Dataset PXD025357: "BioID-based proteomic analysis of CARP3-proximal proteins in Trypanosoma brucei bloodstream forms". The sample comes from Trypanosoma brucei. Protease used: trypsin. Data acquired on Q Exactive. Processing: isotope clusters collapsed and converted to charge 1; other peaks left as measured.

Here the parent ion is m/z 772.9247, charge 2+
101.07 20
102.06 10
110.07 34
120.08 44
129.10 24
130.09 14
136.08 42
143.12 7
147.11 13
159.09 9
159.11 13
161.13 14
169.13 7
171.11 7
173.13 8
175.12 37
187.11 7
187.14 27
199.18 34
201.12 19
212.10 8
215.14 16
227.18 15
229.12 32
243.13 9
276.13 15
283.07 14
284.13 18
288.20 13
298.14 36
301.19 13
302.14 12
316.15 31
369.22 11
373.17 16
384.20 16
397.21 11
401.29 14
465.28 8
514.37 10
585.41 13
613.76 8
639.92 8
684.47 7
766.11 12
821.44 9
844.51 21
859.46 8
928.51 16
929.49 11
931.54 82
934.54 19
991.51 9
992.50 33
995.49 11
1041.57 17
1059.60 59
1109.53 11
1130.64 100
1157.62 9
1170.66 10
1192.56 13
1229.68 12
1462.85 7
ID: IDSVAQSC(+57.02)VALLLR (99%)
Mods: carbamidomethylation on C8; Molecular formula: C66H117N19O21S; Precursor error: -2.8 ppm; Matched intensity: 54%; Bond coverage: 12 of 13; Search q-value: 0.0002; Protein: AP complex subunit beta (Tb10.6k15.2500, Q38AG0); Protein positions: 398-411; Measured neutral mass: 1543.835 Da; Order not shown by the fragments: I1-D2
Assignments: immonium Q = 101.07, int. VA-CO = 143.12, int. SV-CO = 159.11, int. VA = 171.11, y1 = 175.12, int. SV = 187.11, int. LL-CO = 199.18, a2 = 201.12, int. LL = 227.18, b2 = 229.12, int. DSV-H2O = 284.13, y2 = 288.20, b3-H2O = 298.14, int. DSV = 302.14, b3 = 316.15, int. DSVA = 373.17, b4-H2O = 397.21, y3 = 401.29, y4 = 514.37, y5 = 585.41, y6 = 684.47, y7 = 844.51, y8 = 931.54, y9-H2O = 1041.57, y9 = 1059.60, y10 = 1130.64